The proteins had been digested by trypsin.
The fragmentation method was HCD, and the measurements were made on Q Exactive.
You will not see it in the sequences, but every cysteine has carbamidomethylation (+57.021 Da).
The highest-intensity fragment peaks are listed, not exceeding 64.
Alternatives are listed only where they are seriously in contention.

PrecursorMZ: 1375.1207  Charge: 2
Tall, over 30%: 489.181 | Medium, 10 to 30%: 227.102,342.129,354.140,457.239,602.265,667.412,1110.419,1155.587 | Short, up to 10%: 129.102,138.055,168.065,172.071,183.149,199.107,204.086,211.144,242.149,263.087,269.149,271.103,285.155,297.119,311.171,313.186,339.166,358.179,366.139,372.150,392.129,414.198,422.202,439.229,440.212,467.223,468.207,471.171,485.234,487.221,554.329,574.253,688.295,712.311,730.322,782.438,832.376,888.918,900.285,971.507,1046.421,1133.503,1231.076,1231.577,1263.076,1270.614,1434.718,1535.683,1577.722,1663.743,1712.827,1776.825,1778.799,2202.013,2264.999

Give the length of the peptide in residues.
It has 24 residues.

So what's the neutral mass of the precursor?
Mass (neutral) 2748.227 Da, computed as (m/z − 1.00728) × 2.

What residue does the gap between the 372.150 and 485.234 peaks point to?
Peak-to-peak difference 113.084; matches leucine or isoleucine (L/I), residue mass 113.084.

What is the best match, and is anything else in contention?
1. EANGLPIM(+15.99)ESNCFDPSKIQLPEDE, 99%

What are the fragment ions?
internal NG: 172.071
internal LP-CO: 183.149
internal PE-CO: 199.107
internal LP: 211.144
internal PE: 227.102
internal IQ: 242.149
y(2): 263.087
internal NGL: 285.155
b(3)-H2O: 297.119
internal PSK: 313.186
internal PED: 342.129
b(4)-H2O: 354.140
internal PIM(+15.99): 358.179
b(4): 372.150
y(3): 392.129
a(5): 457.239
b(5)-H2O: 467.223
b(5)-NH3: 468.207
y(4)-H2O: 471.171
b(5): 485.234
internal PIM(+15.99)E: 487.221
y(4): 489.181
internal PSKIQ: 554.329
internal PIM(+15.99)ES: 574.253
y(5): 602.265
internal PSKIQL: 667.412
internal PIM(+15.99)ESN: 688.295
y(6)-H2O: 712.311
y(6): 730.322
y(8): 971.507
y(10): 1155.587
y(11): 1270.614
y(13): 1577.722
y(15): 1778.799
y(19): 2264.999

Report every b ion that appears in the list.
b4 and b5.

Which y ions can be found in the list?
y2, y3, y4, y5, y6, y8, y10, y11, y13, y15 and y19.

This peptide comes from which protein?
NADH dehydrogenase [ubiquinone] 1 beta subcomplex subunit 11, mitochondrial (NDUFB11, Q9NX14), residues 130 to 153.

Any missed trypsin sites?
Yes, 1; the enzyme did not cut after K17.